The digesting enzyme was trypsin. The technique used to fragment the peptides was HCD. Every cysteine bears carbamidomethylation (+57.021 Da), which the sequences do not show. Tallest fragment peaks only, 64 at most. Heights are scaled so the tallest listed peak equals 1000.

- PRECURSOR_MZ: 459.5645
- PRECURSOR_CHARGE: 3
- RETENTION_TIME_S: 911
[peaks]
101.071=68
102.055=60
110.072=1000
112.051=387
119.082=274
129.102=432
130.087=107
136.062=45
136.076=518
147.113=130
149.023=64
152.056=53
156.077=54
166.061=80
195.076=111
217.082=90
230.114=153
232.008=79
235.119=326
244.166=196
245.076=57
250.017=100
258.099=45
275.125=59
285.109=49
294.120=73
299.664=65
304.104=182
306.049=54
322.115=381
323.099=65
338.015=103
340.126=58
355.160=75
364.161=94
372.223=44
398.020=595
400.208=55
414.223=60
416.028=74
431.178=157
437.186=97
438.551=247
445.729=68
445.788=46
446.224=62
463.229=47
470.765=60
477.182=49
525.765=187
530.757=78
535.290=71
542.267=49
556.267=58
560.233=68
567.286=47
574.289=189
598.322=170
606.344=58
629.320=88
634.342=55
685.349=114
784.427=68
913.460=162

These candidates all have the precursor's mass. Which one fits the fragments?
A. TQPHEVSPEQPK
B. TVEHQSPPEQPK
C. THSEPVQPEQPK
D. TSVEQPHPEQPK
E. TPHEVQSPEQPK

Answer: A
Matched ions (b and y): 11 for A, 5 for B, 5 for C, 5 for D and 6 for E.

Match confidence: 0.99
Peak assignments: [(101.071, "imm(Q)"), (102.055, "imm(E)"), (110.072, "imm(H)"), (129.102, "y1-H2O"), (130.087, "y1-NH3"), (147.113, "y1"), (230.114, "b2"), (244.166, "y2"), (299.664, "y5++"), (355.160, "int PEQ"), (364.161, "int PHE"), (372.223, "y3"), (463.229, "int PHEV"), (525.765, "y9++"), (574.289, "y10++"), (598.322, "y5"), (629.320, "y11-H2O++"), (685.349, "y6"), (784.427, "y7"), (913.460, "y8")]